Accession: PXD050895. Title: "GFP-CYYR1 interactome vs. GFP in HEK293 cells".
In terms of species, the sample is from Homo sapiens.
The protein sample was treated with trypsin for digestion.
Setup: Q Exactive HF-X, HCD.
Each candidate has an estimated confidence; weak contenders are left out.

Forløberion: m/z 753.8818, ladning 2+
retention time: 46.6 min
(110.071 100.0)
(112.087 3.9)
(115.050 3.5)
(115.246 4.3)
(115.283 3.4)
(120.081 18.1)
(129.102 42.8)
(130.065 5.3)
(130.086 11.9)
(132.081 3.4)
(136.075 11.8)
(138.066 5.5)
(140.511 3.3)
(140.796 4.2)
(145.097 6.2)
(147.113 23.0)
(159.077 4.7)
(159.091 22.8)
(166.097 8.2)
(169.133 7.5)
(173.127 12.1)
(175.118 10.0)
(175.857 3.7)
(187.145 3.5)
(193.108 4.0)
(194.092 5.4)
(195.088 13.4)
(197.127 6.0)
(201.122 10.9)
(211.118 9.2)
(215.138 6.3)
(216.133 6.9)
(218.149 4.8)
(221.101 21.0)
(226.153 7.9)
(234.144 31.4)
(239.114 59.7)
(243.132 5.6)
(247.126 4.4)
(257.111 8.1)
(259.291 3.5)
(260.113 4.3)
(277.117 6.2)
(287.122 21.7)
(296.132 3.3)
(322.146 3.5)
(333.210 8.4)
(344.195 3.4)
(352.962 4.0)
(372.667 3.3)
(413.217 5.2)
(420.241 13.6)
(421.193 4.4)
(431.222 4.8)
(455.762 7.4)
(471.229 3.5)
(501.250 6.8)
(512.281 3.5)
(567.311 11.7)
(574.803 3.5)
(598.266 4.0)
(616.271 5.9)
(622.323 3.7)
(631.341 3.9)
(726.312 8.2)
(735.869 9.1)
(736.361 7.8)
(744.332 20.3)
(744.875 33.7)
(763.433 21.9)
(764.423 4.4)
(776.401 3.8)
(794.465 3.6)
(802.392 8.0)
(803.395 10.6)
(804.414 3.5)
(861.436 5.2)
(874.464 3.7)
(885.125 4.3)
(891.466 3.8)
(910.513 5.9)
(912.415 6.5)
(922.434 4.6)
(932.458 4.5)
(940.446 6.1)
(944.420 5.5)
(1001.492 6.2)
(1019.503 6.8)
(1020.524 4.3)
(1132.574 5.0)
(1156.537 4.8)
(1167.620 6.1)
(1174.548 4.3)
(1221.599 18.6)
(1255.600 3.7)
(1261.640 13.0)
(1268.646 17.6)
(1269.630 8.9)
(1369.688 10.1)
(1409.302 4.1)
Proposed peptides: {"HTTFEQPVFSVSK": "confident"}
Mods: none
Molecular formula: C69H103N17O21
Share of listed intensity explained: 56%
Bond coverage: 11 of 12
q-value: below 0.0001
Taxon: Homo sapiens
Order taken from the database: T3-F4
Fragment matches: y1 (147.113); y2 (234.144); y3 (333.210); y4 (420.241); y5 (567.311); y7 (763.433); y9 (1020.524); y11 (1268.646); y12 (1369.688); b2 (239.114); b5 (616.271); b6 (744.332); b6++ (372.667); b7++ (421.193); b8 (940.446); b10 (1174.548); y1-H2O (129.102); y1-NH3 (130.086); y2-H2O (216.133); y8-NH3 (874.464); b2-H2O (221.101); b3-H2O (322.146); b5-H2O (598.266); b6-H2O (726.312); b8-H2O (922.434); b10-H2O (1156.537); b11-H2O (1255.600); a2 (211.118); precursor-H2O++ (744.875); internal PV-CO (169.133); internal PV (197.127); internal FE (277.117); internal PVF (344.195); imm H (110.071); imm F (120.081)